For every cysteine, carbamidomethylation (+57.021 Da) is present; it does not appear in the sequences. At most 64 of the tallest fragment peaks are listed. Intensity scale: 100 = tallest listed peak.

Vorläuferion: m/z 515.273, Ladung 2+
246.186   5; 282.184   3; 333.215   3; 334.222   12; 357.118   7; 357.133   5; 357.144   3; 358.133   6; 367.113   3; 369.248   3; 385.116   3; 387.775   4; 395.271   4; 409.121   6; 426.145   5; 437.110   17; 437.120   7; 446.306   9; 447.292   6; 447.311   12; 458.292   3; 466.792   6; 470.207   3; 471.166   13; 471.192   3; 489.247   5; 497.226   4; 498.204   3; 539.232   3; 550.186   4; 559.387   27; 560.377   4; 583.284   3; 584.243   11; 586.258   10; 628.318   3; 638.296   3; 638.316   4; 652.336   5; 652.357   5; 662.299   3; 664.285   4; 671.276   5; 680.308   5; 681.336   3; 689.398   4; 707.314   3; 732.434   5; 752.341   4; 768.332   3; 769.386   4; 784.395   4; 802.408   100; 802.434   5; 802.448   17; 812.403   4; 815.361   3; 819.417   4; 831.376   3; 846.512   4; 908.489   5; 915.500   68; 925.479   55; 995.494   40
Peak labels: {"y2": 246.186, "y3": 333.215, "y4": 446.306, "y5": 559.387, "y6": 802.408, "y7": 915.500, "b3": 471.166, "b4": 584.243, "y6-H2O": 784.395, "b5-NH3": 680.308, "LY[Phospho]I internal": 470.207}
Top hit: NLY[Phospho]IISVK
Certainty: 0.99
Modifications: phosphorylation on Y3; Molecular formula: C45H77N10O15P; Monoisotopic mass: 1028.5307 Da; Backbone bonds with an ion: 6 of 7; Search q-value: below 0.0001; Protein: Large ribosomal subunit protein uL14 (RPL23, P62829); Residues: 36-43; Species: Homo sapiens

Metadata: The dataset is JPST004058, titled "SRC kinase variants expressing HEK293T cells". The sample material stems from Homo sapiens. Peptides were produced with trypsin as the protease.